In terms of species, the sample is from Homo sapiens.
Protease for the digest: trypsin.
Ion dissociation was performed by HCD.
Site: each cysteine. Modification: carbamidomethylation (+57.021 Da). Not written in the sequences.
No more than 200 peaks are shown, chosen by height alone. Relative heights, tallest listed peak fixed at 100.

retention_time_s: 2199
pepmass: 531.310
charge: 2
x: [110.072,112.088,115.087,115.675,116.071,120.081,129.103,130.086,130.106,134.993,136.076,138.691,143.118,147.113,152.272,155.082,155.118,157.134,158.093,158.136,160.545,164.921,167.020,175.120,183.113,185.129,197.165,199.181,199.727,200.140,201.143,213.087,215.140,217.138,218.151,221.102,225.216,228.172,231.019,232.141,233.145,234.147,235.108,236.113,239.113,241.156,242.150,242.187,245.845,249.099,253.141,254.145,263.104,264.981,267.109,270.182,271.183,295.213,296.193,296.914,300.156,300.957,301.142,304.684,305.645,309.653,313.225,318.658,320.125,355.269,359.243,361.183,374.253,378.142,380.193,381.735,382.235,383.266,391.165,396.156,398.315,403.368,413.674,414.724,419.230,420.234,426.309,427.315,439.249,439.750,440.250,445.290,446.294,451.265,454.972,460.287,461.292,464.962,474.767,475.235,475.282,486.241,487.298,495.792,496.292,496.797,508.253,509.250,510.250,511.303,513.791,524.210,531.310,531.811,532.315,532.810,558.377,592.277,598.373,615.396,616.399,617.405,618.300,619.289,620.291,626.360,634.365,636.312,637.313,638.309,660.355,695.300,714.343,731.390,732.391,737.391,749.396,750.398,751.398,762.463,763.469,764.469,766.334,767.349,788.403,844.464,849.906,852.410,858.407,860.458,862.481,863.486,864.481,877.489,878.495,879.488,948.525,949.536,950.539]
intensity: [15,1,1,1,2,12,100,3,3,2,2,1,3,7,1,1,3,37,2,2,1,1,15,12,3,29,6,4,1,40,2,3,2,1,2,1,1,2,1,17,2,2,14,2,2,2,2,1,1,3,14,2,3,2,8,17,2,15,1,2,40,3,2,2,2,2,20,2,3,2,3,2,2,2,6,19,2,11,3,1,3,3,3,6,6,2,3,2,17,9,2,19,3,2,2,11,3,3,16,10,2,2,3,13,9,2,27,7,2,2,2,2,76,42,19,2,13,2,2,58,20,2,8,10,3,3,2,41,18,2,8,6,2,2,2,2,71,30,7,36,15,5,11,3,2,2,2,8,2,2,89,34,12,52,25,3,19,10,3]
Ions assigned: y(1) +K at 147.113; y(2) +A at 218.151; y(3) +R at 374.253; y(4) +A at 445.290; y(5) +L at 558.377; y(6) +G at 615.396; y(7) +F at 762.463; y(7)^2+ at 381.735; y(8) +D at 877.489; y(8)^2+ at 439.249; y(9) +A at 948.525; y(9)^2+ at 474.767; b(2) +LA at 185.129; b(3) +D at 300.156; b(8) at 844.464; y(1)-H2O at 129.103; y(1)-NH3 at 130.086; y(2)-H2O at 200.140; y(6)-NH3 at 598.373; y(8)-NH3 at 860.458; b(5)-H2O at 486.241; a(2) at 157.134; parent^2+ at 531.310; internal GLA at 242.150; internal DFG at 320.125; internal ADFG at 391.165; immonium R-NH3 at 112.088; immonium F at 120.081; y(1)-H2O 13C at 130.106; a(2) 13C at 158.136; y(2)-H2O 13C at 201.143; y(7)^2+ 13C at 382.235; y(8)^2+ 13C at 439.750; y(8)^2+ 13C2 at 440.250; y(4) 13C at 446.294; parent^2+ 13C at 531.811; parent^2+ 13C2 at 532.315; y(6) 13C at 616.399; y(6) 13C2 at 617.405; y(7) 13C at 763.469; y(7) 13C2 at 764.469; y(8) 13C at 878.495; y(9) 13C at 949.536; y(9) 13C2 at 950.539
Possible peptides:
1. LADFGLARAK, 99%
Calculated monoisotopic mass: 1060.6029 Da
Intensity explained: 50%
Backbone bonds with an ion: 9 of 9
Precursor neutral mass: 1060.605 Da